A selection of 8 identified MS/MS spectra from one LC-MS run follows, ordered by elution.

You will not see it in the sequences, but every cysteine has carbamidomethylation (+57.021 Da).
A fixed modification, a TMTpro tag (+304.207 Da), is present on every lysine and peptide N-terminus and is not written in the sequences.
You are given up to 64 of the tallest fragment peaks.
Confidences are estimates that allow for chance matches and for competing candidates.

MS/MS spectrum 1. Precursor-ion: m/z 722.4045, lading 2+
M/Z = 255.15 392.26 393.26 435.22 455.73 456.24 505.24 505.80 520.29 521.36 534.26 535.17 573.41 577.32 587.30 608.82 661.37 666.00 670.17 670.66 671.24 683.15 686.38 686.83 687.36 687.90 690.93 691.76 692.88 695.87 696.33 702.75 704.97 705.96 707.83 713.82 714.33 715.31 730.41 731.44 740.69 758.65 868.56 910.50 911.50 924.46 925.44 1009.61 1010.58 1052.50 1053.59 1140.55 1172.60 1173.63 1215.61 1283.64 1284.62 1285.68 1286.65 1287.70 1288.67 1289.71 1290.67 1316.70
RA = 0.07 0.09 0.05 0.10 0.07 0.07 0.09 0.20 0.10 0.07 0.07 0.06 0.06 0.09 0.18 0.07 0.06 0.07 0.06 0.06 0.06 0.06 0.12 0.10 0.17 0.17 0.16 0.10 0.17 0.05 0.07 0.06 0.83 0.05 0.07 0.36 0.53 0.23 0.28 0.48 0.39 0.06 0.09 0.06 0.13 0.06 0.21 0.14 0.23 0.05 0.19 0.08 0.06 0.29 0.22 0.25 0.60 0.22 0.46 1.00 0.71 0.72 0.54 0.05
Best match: SQGHPVVYPR
Chance of being right: 90%
Alternatives: none close
Monoisotopic mass: 1442.7955 Da | Protein's organism: Streptomyces formicae
Assignments: [(714.33, "b_4"), (713.82, "p-H2O++"), (730.41, "y_6"), (715.31, "b_4 isotope"), (1009.61, "b_7"), (686.38, "a_4"), (520.29, "b_2"), (435.22, "y_3"), (392.26, "b_1"), (577.32, "b_3"), (255.15, "y_2-NH3"), (534.26, "y_4"), (696.33, "b_4-H2O"), (910.50, "b_6"), (1172.60, "b_8"), (924.46, "y_8"), (1052.50, "y_9")]

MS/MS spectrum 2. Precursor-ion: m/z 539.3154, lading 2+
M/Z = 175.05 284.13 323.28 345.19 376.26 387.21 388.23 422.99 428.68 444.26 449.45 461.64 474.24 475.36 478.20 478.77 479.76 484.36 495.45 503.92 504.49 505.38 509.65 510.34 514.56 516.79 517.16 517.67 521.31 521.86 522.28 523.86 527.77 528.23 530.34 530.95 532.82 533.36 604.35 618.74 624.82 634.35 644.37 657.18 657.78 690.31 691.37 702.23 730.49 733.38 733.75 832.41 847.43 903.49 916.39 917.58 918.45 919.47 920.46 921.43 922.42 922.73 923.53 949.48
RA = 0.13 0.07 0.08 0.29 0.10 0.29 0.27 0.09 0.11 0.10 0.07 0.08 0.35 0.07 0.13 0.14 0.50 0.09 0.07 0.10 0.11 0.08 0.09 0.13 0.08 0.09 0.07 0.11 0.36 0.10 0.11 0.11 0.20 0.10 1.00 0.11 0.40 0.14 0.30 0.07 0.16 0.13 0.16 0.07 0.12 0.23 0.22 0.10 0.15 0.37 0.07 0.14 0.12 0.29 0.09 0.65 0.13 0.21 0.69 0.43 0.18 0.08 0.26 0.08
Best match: AVEEVAR
Chance of being right: 95%
Alternatives: none close
Monoisotopic mass: 1076.6151 Da
Assignments: [(530.34, "p-H2O++"), (733.38, "b_4"), (474.24, "y_4"), (604.35, "b_3"), (345.19, "y_3"), (903.49, "b_6"), (832.41, "b_5"), (175.05, "y_1"), (702.23, "y_6"), (376.26, "b_1")]

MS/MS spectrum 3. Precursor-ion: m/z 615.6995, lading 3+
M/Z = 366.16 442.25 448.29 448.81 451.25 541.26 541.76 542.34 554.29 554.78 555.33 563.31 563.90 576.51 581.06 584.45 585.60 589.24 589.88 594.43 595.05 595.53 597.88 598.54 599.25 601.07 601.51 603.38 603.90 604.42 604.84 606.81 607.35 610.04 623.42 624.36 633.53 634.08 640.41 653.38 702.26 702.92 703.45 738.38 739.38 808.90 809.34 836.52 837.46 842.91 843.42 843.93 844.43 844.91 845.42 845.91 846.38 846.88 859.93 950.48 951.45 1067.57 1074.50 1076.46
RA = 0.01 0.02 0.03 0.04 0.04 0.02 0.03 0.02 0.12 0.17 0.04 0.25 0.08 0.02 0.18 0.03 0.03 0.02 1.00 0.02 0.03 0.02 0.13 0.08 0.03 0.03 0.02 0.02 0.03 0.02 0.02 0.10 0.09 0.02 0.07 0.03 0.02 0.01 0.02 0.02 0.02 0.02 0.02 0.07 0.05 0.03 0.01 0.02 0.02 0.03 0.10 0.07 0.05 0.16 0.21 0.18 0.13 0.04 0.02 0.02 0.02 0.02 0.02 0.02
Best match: HVVVRPDDTAK
Chance of being right: 90%
Alternatives: none close
Monoisotopic mass: 1844.0765 Da | Protein's organism: Streptomyces formicae
Assignments: [(554.78, "b_7++"), (738.38, "y_4"), (623.42, "y_3"), (451.25, "y_1"), (624.36, "y_3 isotope"), (448.29, "b_5++"), (541.26, "b_2"), (950.48, "y_6")]

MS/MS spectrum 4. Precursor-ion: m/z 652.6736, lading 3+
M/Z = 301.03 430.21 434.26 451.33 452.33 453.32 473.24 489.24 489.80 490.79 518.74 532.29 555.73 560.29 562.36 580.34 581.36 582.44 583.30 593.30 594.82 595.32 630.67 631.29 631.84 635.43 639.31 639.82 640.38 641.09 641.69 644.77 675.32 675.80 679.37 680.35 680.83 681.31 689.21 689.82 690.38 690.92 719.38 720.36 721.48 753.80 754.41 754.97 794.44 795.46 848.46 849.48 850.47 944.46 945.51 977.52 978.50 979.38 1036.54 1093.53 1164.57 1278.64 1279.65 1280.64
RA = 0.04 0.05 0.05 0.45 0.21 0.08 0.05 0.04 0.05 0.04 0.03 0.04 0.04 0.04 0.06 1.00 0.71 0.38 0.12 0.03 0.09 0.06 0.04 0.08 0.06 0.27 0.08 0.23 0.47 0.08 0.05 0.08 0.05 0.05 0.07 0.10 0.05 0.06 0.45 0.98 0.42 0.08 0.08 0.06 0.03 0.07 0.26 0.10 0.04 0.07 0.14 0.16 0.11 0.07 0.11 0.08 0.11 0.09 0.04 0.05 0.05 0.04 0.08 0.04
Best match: EDGLEEGQDVEK
Chance of being right: 99%
Alternatives: none close
Monoisotopic mass: 1954.9981 Da | Protein's organism: Streptomyces formicae
Assignments: [(580.34, "y_2"), (451.33, "y_1"), (689.21, "b_10++"), (848.46, "b_5"), (719.38, "b_4"), (639.31, "b_9++"), (977.52, "b_6"), (679.37, "y_3"), (562.36, "y_2-H2O"), (675.80, "y_9++"), (794.44, "y_4"), (489.24, "b_6++")]

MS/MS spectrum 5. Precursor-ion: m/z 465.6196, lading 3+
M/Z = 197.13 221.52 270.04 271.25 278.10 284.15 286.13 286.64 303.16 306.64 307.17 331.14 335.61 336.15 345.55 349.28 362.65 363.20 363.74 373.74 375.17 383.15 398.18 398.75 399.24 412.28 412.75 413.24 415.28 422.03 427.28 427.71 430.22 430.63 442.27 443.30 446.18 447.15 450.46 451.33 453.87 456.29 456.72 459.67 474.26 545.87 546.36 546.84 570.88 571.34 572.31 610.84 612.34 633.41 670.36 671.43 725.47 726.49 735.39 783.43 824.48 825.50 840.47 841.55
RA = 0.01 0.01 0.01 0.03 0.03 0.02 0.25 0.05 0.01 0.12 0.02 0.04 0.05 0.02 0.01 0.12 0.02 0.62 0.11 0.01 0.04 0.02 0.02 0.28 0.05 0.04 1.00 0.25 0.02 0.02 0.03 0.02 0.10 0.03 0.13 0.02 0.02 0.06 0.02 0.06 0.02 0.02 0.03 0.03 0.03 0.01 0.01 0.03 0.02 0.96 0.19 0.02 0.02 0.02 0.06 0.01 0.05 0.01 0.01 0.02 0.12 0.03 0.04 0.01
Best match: HLGLVPVAER
Chance of being right: 99%
Alternatives: none close
Monoisotopic mass: 1393.8366 Da | Protein's organism: Streptomyces formicae
Assignments: [(412.75, "b_5++"), (571.34, "y_5"), (363.20, "b_4++"), (286.13, "y_5++ or y_2-H2O"), (572.31, "y_5 isotope"), (442.27, "b_1"), (824.48, "b_5"), (306.64, "b_3++"), (670.36, "y_6"), (725.47, "b_4"), (335.61, "y_6++"), (375.17, "y_3"), (840.47, "y_8"), (474.26, "y_4"), (825.50, "b_5 isotope"), (783.43, "y_7"), (443.30, "b_1 isotope"), (610.84, "b_9++"), (841.55, "y_8 isotope"), (726.49, "b_4 isotope"), (671.43, "y_6 isotope")]

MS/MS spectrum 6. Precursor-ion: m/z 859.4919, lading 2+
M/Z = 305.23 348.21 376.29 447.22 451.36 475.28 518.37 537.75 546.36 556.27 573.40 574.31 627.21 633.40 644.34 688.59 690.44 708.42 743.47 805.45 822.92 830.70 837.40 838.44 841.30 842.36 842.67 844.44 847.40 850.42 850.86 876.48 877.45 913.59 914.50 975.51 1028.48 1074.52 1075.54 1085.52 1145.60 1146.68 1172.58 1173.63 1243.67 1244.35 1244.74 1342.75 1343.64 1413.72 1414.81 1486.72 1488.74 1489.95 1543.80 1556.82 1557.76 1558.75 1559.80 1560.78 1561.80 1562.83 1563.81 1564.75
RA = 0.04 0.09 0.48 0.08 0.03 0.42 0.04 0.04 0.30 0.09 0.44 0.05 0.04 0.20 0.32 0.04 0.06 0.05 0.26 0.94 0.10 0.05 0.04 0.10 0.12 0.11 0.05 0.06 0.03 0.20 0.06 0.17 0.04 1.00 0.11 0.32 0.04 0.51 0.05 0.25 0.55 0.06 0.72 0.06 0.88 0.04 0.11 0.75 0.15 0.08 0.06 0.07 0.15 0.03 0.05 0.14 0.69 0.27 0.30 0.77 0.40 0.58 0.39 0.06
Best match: AVASGDAVVAPSLTR
Chance of being right: 99%
Alternatives: none close
Monoisotopic mass: 1716.9695 Da | Protein's organism: Streptomyces formicae
Assignments: [(913.59, "y_9"), (805.45, "b_6"), (1243.67, "y_13"), (1342.75, "y_14"), (1172.58, "y_12"), (1145.60, "b_10"), (1074.52, "b_9"), (376.29, "b_1"), (573.40, "y_5"), (475.28, "b_2"), (644.34, "y_6"), (975.51, "b_8"), (546.36, "b_3"), (743.47, "y_7"), (1085.52, "y_11"), (850.42, "p-H2O++"), (633.40, "b_4"), (876.48, "b_7"), (1343.64, "y_14 isotope"), (914.50, "y_9 isotope"), (556.27, "y_5-NH3"), (348.21, "a_1"), (447.22, "a_2"), (690.44, "b_5"), (1146.68, "b_10 isotope"), (1173.63, "y_12 isotope"), (1543.80, "b_14"), (574.31, "y_5 isotope"), (1075.54, "b_9 isotope"), (518.37, "a_3"), (877.45, "b_7 isotope"), (1028.48, "y_10")]

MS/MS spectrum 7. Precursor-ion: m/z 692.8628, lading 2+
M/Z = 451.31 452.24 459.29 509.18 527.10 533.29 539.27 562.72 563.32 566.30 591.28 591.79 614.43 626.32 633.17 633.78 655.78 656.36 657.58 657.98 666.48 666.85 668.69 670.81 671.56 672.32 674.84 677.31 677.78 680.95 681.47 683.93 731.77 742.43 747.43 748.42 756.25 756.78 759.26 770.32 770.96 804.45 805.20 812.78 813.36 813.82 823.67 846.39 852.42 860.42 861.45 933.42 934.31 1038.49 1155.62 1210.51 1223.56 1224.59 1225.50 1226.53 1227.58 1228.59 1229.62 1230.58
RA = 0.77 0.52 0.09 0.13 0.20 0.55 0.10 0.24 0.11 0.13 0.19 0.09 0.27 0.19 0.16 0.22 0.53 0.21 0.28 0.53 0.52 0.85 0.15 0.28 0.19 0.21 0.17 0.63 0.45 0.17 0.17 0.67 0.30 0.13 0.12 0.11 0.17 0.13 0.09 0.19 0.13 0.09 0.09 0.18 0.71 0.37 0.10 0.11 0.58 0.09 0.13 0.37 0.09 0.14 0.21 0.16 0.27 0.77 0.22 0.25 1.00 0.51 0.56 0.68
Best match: FSSPEWTAR
Chance of being right: 90%
Alternatives: none close
Monoisotopic mass: 1383.7108 Da | Protein's organism: Streptomyces formicae
Assignments: [(683.93, "p-H2O++"), (852.42, "b_5"), (533.29, "y_4"), (933.42, "y_8"), (626.32, "b_3"), (1210.51, "b_8"), (1038.49, "b_6"), (846.39, "y_7"), (539.27, "b_2"), (934.31, "y_8 isotope"), (759.26, "y_6")]

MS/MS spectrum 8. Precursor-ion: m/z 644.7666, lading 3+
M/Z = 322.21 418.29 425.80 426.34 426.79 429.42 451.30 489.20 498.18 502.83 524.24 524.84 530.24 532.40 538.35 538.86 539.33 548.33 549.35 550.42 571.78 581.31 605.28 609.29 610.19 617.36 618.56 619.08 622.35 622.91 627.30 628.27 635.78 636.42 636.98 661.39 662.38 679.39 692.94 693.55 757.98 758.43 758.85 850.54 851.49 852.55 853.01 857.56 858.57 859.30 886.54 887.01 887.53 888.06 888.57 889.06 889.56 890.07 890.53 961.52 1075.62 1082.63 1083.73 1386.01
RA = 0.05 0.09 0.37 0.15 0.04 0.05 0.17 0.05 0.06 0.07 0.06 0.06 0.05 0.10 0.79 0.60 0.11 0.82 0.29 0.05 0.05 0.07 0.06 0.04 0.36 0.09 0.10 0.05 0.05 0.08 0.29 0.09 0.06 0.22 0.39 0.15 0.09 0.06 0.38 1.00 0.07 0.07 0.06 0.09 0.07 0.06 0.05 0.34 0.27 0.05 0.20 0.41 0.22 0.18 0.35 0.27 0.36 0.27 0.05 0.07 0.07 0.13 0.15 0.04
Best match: LKPGAPVLPK
Chance of being right: 99%
Alternatives: none close
Monoisotopic mass: 1931.2753 Da | Protein's organism: Streptomyces formicae
Assignments: [(548.33, "y_2"), (538.35, "b_5++"), (692.94, "b_8++"), (425.80, "b_2++"), (857.56, "y_5"), (627.30, "b_7-H2O++"), (549.35, "y_2 isotope"), (636.42, "b_7++"), (451.30, "y_1"), (661.39, "y_3"), (1082.63, "y_8"), (418.29, "b_1"), (850.54, "b_2"), (662.38, "y_3 isotope"), (757.98, "y_9++"), (1075.62, "b_5"), (502.83, "b_4++"), (429.42, "y_5++")]

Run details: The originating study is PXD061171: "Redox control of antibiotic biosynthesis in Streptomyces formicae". Sample origin: Streptomyces formicae. Sample conditions: material: whole-cell biomass; medium: SFM agar; time: 5 days growth. Digestion was done with trypsin. Fragmentation: CID; instrument: Orbitrap Eclipse. Fragments were measured at unit resolution, so match them within 0.5 m/z.